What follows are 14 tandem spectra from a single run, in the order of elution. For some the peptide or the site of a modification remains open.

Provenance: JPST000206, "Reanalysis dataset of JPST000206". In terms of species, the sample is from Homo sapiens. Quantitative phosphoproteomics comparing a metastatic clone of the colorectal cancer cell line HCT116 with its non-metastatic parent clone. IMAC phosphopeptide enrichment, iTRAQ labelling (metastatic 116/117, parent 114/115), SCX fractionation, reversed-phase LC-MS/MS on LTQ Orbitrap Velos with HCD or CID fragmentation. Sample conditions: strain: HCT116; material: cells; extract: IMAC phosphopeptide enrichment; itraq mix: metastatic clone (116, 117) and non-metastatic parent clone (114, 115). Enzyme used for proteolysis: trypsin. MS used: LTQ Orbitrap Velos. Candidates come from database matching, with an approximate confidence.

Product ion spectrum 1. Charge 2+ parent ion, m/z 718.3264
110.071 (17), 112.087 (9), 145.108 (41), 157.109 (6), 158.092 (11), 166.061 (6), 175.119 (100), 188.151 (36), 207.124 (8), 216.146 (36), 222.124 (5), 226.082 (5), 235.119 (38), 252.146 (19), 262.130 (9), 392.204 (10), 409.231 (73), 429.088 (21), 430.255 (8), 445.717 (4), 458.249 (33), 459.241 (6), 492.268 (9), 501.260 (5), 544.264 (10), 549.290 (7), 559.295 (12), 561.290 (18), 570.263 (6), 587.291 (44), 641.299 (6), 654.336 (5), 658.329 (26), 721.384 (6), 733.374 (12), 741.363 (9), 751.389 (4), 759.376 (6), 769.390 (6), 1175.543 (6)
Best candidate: (+144.10)-AQNEATST(+79.97)PHR (confidence 95%)
PTMs: an iTRAQ 4-plex tag on the N-terminus and phosphorylation on T8; Precursor error: +0.6 ppm; Intensity explained: 79%; Taxon: Homo sapiens
Peak assignments: 110.071 [Imm-H]; 112.087 [Imm-R-NH3]; 145.108 [cleaved tag]; 157.109 [y1-H2O]; 158.092 [y1-NH3]; 175.119 [y1]; 188.151 [a1]; 207.124 [internal PH-CO]; 216.146 [b1]; 235.119 [internal PH]; 392.204 [y3-NH3]; 409.231 [y3]; 430.255 [a3]; 458.249 [b3]; 492.268 [y4-H3PO4]; 559.295 [a4]; 570.263 [b4-NH3]; 587.291 [b4]; 641.299 [b5-NH3]; 658.329 [b5]; 741.363 [b6-H2O]; 751.389 [y7-H3PO4]; 759.376 [b6]

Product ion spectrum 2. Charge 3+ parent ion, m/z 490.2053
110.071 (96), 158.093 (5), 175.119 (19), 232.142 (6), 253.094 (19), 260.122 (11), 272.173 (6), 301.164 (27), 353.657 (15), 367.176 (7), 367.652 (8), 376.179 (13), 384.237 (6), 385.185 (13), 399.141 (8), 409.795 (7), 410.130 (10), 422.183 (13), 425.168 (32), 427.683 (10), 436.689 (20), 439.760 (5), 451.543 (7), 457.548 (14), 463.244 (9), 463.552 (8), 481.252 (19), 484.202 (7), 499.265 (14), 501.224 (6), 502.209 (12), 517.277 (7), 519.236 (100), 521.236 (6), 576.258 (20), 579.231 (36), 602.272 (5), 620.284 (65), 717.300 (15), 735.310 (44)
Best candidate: (+144.10)-SS(+79.97)PTHDTPSC(+57.02)R (confidence 98%)
PTMs: an iTRAQ 4-plex tag on the N-terminus, phosphorylation on S2 and carbamidomethylation on C10; Precursor error: +0.4 ppm; Intensity explained: 80%; Taxon: Homo sapiens
Peak assignments: 110.071 [Imm-H]; 158.093 [y1-NH3]; 175.119 [y1]; 232.142 [b1]; 253.094 [internal HD]; 260.122 [y4^2]; 301.164 [b2-H3PO4]; 367.652 [b5^2]; 376.179 [b6-H3PO4^2]; 399.141 [b2]; 422.183 [y3]; 425.168 [b6^2]; 427.683 [y7-H2O^2]; 436.689 [y7^2]; 457.548 [p-H3PO4^3]; 484.202 [p-H2O^3]; 499.265 [b4-H3PO4]; 501.224 [y4-H2O]; 502.209 [y4-NH3]; 519.236 [y4]; 579.231 [b4-H2O]; 602.272 [y5-H2O]; 620.284 [y5]; 717.300 [y6-H2O]; 735.310 [y6]

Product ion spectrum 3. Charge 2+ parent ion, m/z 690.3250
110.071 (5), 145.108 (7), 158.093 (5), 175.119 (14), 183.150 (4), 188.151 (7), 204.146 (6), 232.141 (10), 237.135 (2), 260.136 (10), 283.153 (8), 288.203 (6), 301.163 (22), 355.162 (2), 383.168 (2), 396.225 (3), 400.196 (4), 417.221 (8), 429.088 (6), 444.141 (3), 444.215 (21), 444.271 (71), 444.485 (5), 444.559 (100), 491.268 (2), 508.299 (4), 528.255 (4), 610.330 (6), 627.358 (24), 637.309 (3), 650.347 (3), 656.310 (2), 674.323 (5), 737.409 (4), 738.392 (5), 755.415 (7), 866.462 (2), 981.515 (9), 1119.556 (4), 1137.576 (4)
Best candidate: (+144.10)-SS(+79.97)PEQPIGQGR (confidence 85%); alternatively (+144.10)-S(+79.97)SPEQPIGQGR (confidence 10%)
PTMs: an iTRAQ 4-plex tag on the N-terminus and phosphorylation on S2; Precursor error: -0.7 ppm; Intensity explained: 32%; Taxon: Homo sapiens
Peak assignments (first sequence): 145.108 [cleaved tag]; 158.093 [y1-NH3]; 175.119 [y1]; 204.146 [a1]; 232.141 [b1]; 301.163 [b2-H3PO4]; 355.162 [internal PEQ]; 396.225 [internal QPIG]; 400.196 [y4-NH3]; 417.221 [y4]; 610.330 [y6-NH3]; 627.358 [y6]; 738.392 [y7-NH3]; 755.415 [y7]; 981.515 [y9]

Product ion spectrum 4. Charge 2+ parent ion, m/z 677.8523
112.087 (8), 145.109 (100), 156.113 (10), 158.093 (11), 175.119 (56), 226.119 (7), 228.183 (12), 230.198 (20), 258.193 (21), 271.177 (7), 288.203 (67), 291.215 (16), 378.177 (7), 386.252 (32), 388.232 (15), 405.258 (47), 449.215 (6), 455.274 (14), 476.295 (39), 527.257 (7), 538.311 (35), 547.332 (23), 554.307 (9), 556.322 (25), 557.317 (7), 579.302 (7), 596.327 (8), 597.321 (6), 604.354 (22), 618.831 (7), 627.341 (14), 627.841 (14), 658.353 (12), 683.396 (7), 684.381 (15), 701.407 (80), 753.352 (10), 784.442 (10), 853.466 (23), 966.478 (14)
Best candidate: (+144.10)-LQST(+79.97)PGAANK(+144.10) (confidence 55%); alternatively (+144.10)-LQS(+79.97)TPGAANK(+144.10) (confidence 45%)
Taxon: Homo sapiens
Peak assignments (first sequence): 145.109 [cleaved tag]; 226.119 [internal PGA]; 230.198 [a1]; 258.193 [b1]; 291.215 [y1]; 386.252 [b2]; 388.232 [y2-NH3]; 405.258 [y2]; 455.274 [b3-H2O]; 476.295 [y3]; 547.332 [y4]; 556.322 [b4-H3PO4]; 557.317 [b4-H3PO4 M+1]; 604.354 [y5]; 684.381 [y6-NH3]; 701.407 [y6]; 784.442 [y7-H3PO4]

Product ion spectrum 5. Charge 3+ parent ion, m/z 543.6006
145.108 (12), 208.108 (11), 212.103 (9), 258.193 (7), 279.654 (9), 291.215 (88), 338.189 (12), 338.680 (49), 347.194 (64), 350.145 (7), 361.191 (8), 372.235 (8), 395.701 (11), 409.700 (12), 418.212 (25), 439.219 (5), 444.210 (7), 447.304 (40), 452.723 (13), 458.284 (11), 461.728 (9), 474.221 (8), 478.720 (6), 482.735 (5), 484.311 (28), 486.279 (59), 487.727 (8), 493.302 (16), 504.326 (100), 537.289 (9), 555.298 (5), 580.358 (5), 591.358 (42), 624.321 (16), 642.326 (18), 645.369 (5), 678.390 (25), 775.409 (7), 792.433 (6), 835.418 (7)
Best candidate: (+144.10)-LNNSS(+79.97)PNSSGGVK(+144.10) (confidence 70%); alternatively (+144.10)-LNNS(+79.97)SPNSSGGVK(+144.10) (confidence 25%)
Taxon: Homo sapiens
Peak assignments (first sequence): 145.108 [cleaved tag]; 212.103 [internal PN]; 258.193 [b1]; 291.215 [y1]; 372.235 [b2]; 447.304 [y3]; 458.284 [a3]; 486.279 [b3]; 504.326 [y4]; 555.298 [b4-H2O]; 591.358 [y5]; 642.326 [b5-H3PO4]; 678.390 [y6]; 775.409 [y7-NH3]; 792.433 [y7]

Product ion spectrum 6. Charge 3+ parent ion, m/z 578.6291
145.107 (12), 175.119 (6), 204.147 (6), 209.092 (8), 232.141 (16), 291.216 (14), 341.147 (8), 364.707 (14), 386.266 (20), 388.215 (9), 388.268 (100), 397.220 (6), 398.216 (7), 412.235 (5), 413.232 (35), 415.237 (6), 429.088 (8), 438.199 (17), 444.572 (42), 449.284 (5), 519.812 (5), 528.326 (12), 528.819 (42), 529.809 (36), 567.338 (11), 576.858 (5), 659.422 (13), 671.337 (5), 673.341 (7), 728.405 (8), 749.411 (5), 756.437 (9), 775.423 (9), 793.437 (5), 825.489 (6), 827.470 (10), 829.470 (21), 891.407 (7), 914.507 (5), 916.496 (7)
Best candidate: (+42.01)-TT(+79.97)PNK(+144.10)TPPGADPK(+144.10) (confidence 80%); alternatively (+42.01)-T(+79.97)TPNK(+144.10)TPPGADPK(+144.10) (confidence 5%)
Taxon: Homo sapiens
Peak assignments (first sequence): 145.107 [cleaved tag]; 291.216 [y1]; 341.147 [internal PGAD]; 364.707 [y6^2]; 388.268 [y2]; 413.232 [y7^2]; 438.199 [b4-H3PO4]; 673.341 [b12-H3PO4^2]; 728.405 [y6]; 891.407 [b6-H2O]

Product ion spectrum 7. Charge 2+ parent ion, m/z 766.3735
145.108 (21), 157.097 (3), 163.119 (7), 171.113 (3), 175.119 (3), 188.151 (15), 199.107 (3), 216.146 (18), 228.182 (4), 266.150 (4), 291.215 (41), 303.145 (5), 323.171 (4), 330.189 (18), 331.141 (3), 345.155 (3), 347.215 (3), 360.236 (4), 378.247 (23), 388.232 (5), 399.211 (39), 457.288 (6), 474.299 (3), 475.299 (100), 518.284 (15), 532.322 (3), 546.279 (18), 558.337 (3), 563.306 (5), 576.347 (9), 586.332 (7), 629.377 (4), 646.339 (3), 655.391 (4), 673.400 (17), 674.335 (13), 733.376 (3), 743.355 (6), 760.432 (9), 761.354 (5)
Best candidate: (+144.10)-ANS(+79.97)FQSPTPSK(+144.10) (confidence 99%)
PTMs: an iTRAQ 4-plex tag on the N-terminus, phosphorylation on S3 and an iTRAQ 4-plex tag on K11; Precursor error: +0.1 ppm; Intensity explained: 82%; Taxon: Homo sapiens
Peak assignments: 145.108 [cleaved tag]; 171.113 [internal PT-CO]; 188.151 [a1]; 199.107 [internal PT]; 216.146 [b1]; 291.215 [y1]; 330.189 [b2]; 360.236 [y2-H2O]; 378.247 [y2]; 399.211 [b3-H3PO4]; 457.288 [y3-H2O]; 475.299 [y3]; 518.284 [y8^2]; 546.279 [b4-H3PO4]; 558.337 [y4-H2O]; 576.347 [y4]; 655.391 [y5-H2O]; 673.400 [y5]; 674.335 [b5-H3PO4]; 760.432 [y6]

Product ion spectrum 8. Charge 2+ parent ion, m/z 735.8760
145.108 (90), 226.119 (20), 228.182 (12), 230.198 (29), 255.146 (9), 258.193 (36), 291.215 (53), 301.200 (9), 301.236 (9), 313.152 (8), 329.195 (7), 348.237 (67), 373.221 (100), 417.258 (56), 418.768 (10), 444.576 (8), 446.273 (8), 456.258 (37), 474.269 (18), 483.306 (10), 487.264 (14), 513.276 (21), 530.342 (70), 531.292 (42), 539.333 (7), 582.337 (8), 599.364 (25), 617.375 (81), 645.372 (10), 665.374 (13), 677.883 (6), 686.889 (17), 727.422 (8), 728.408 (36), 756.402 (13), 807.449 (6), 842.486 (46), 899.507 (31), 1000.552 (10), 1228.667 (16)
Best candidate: (+144.10)-LDTGPQSLS(+79.97)GK(+144.10) (confidence 98%)
PTMs: an iTRAQ 4-plex tag on the N-terminus, phosphorylation on S9 and an iTRAQ 4-plex tag on K11; Precursor error: +0.3 ppm; Intensity explained: 83%; Taxon: Homo sapiens
Peak assignments: 145.108 [cleaved tag]; 226.119 [internal PQ]; 230.198 [a1]; 258.193 [b1]; 291.215 [y1]; 313.152 [internal PQS]; 348.237 [y2]; 373.221 [b2]; 417.258 [y3-H3PO4]; 446.273 [a3]; 456.258 [b3-H2O]; 474.269 [b3]; 513.276 [b4-H2O]; 530.342 [y4-H3PO4]; 531.292 [b4]; 617.375 [y5-H3PO4]; 686.889 [p-H3PO4^2]; 728.408 [a6]; 756.402 [b6]; 842.486 [y7-H3PO4]; 899.507 [y8-H3PO4]; 1000.552 [y9-H3PO4]

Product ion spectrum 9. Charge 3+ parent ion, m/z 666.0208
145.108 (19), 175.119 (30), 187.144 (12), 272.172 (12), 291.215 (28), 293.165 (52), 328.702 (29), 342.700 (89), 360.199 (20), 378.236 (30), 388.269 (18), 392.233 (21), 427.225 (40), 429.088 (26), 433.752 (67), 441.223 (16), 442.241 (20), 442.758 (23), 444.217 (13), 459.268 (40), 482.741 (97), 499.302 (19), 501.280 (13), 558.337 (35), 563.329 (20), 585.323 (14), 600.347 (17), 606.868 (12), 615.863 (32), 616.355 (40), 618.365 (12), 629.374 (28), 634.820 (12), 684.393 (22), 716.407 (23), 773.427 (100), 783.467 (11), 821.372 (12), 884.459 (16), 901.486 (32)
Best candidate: (+144.10)-SRQS(+79.97)VVTLQGSAVVANR (confidence 70%); alternatively (+144.10)-S(+79.97)RQSVVTLQGSAVVANR (confidence 30%)
Taxon: Homo sapiens
Peak assignments (first sequence): 145.108 [cleaved tag]; 175.119 [y1]; 293.165 [b4-H3PO4^2]; 342.700 [b5-H3PO4^2]; 360.199 [y3]; 392.233 [b6-H3PO4^2]; 441.223 [b6^2]; 442.241 [y4-NH3]; 442.758 [b7-H3PO4^2]; 459.268 [y4]; 482.741 [b7-H2O^2]; 499.302 [b8-H3PO4^2]; 558.337 [y5]; 563.329 [b9-H3PO4^2]; 585.323 [b4-H3PO4]; 629.374 [y6]; 684.393 [b5-H3PO4]; 716.407 [y7]; 773.427 [y8]; 783.467 [b6-H3PO4]; 884.459 [y9-NH3]; 901.486 [y9]

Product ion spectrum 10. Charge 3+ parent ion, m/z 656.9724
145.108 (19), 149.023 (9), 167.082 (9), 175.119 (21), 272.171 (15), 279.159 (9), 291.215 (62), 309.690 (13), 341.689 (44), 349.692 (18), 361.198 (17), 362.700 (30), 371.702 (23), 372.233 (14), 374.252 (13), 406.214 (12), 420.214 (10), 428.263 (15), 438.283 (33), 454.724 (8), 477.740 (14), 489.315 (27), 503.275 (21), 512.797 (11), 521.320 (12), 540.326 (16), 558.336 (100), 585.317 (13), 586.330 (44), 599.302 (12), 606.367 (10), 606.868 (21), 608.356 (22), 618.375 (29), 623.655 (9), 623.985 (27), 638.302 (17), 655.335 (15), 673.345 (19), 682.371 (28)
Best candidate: (+144.10)-VQMTS(+79.97)PSSTGSPM(+15.99)FK(+144.10) (confidence 50%); alternatively (+144.10)-VQMT(+79.97)SPSSTGSPM(+15.99)FK(+144.10) (confidence 20%); alternatively (+144.10)-VQMTSPSSTGS(+79.97)PM(+15.99)FK(+144.10) (confidence 10%)
Taxon: Homo sapiens
Peak assignments (first sequence): 145.108 [cleaved tag]; 291.215 [y1]; 309.690 [y4-CH4SO^2]; 341.689 [y4^2]; 372.233 [b2]; 438.283 [y2]; 503.275 [b3]; 521.320 [y3-CH4SO]; 585.317 [y3]; 618.375 [y4-CH4SO]; 673.345 [b5-H3PO4]; 682.371 [y4]

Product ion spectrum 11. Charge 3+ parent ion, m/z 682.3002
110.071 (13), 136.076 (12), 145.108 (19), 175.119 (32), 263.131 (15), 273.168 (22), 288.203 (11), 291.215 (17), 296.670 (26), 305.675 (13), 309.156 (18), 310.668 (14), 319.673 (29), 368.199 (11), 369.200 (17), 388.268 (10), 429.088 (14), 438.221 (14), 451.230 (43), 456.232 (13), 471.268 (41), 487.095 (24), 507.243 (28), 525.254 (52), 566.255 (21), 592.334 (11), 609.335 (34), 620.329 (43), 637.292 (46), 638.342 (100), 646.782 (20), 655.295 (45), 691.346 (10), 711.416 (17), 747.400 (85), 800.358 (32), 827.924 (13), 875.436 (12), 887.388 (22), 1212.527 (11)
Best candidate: (+144.10)-SHSS(+79.97)LPPNNSYADFER (confidence 80%); alternatively (+144.10)-SHS(+79.97)SLPPNNSYADFER (confidence 15%)
Taxon: Homo sapiens
Peak assignments (first sequence): 110.071 [Imm-H]; 136.076 [Imm-Y]; 145.108 [cleaved tag]; 175.119 [y1]; 263.131 [b4-H3PO4^2]; 309.156 [internal PPN]; 319.673 [b5-H3PO4^2]; 368.199 [b6-H3PO4^2]; 369.200 [b2]; 438.221 [b3-H2O]; 451.230 [y3]; 456.232 [b3]; 525.254 [b4-H3PO4]; 566.255 [y4]; 637.292 [y5]; 638.342 [b5-H3PO4]; 646.782 [y11-NH3^2]; 655.295 [y11^2]; 800.358 [y6]; 887.388 [y7]; 1212.527 [y10]

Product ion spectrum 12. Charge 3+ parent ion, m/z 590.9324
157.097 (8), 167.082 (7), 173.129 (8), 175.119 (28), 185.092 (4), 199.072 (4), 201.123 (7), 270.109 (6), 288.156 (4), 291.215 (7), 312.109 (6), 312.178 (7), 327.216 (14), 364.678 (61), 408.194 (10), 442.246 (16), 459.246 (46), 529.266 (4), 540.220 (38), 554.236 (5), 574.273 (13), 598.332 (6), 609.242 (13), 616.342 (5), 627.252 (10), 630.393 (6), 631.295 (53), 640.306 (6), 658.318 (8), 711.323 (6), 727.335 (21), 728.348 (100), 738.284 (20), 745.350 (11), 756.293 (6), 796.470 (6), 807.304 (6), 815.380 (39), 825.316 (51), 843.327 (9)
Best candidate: (+144.10)-S(+79.97)LDSESISPGDFHR (confidence 99%)
PTMs: an iTRAQ 4-plex tag on the N-terminus and phosphorylation on S1; Precursor error: +0.6 ppm; Intensity explained: 90%; Taxon: Homo sapiens
Peak assignments: 157.097 [internal SP-CO]; 167.082 [internal SP-H2O]; 173.129 [internal SI-CO]; 175.119 [y1]; 185.092 [internal SP]; 201.123 [internal SI]; 270.109 [internal PGD]; 288.156 [internal SIS]; 312.109 [b1]; 312.178 [y2]; 327.216 [b2-H3PO4]; 364.678 [y6^2]; 408.194 [y7^2]; 442.246 [b3-H3PO4]; 459.246 [y3]; 540.220 [b3]; 554.236 [internal PGDFH]; 574.273 [y4]; 609.242 [b4-H2O]; 627.252 [b4]; 631.295 [y5]; 658.318 [b5-H3PO4]; 711.323 [y6-NH3]; 728.348 [y6]; 738.284 [b5-H2O]; 745.350 [b6-H3PO4]; 756.293 [b5]; 815.380 [y7]; 825.316 [b6-H2O]; 843.327 [b6]

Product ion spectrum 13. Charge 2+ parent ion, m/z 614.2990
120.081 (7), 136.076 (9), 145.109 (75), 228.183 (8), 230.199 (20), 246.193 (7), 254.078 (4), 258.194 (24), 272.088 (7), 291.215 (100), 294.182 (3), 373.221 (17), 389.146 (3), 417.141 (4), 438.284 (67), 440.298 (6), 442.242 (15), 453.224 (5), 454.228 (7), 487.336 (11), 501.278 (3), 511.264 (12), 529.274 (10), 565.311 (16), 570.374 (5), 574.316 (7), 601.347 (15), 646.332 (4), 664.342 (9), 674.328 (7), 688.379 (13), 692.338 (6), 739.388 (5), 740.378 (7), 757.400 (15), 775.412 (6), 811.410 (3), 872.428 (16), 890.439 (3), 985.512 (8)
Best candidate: (+144.10)-LDS(+79.97)SYFK(+144.10) (confidence 98%)
PTMs: an iTRAQ 4-plex tag on the N-terminus, phosphorylation on S3 and an iTRAQ 4-plex tag on K7; Precursor error: +0.5 ppm; Intensity explained: 75%; Taxon: Homo sapiens
Peak assignments: 120.081 [Imm-F]; 136.076 [Imm-Y]; 145.109 [cleaved tag]; 230.199 [a1]; 258.194 [b1]; 291.215 [y1]; 373.221 [b2]; 438.284 [y2]; 442.242 [b3-H3PO4]; 529.274 [b4-H3PO4]; 565.311 [p-H3PO4^2]; 601.347 [y3]; 688.379 [y4]; 692.338 [b5-H3PO4]; 757.400 [y5-H3PO4]; 872.428 [y6-H3PO4]

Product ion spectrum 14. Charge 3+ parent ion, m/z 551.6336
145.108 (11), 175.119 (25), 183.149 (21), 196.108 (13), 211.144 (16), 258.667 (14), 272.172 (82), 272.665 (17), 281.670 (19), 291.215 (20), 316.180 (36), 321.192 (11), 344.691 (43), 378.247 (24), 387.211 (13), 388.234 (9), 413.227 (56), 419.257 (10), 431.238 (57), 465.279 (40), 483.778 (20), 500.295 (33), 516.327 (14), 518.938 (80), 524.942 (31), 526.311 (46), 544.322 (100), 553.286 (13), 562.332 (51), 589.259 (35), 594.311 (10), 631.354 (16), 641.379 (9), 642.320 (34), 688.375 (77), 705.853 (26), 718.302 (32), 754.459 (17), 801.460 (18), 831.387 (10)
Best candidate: (+144.10)-ANTIPIIGS(+79.97)PSSK(+144.10) (confidence 99%)
PTMs: an iTRAQ 4-plex tag on the N-terminus, phosphorylation on S9 and an iTRAQ 4-plex tag on K13; Precursor error: -0.0 ppm; Intensity explained: 59%; Taxon: Homo sapiens
Peak assignments: 145.108 [cleaved tag]; 183.149 [internal IP-CO]; 211.144 [internal IP]; 272.665 [y4-H2O^2]; 281.670 [y4^2]; 291.215 [y1]; 316.180 [y5-H3PO4^2]; 344.691 [y6-H3PO4^2]; 378.247 [y2]; 413.227 [b3-H2O]; 431.238 [b3]; 465.279 [y3]; 516.327 [a4]; 526.311 [b4-H2O]; 544.322 [b4]; 562.332 [y4]; 631.354 [y5-H3PO4]; 641.379 [b5]; 688.375 [y6-H3PO4]; 754.459 [b6]; 801.460 [y7-H3PO4]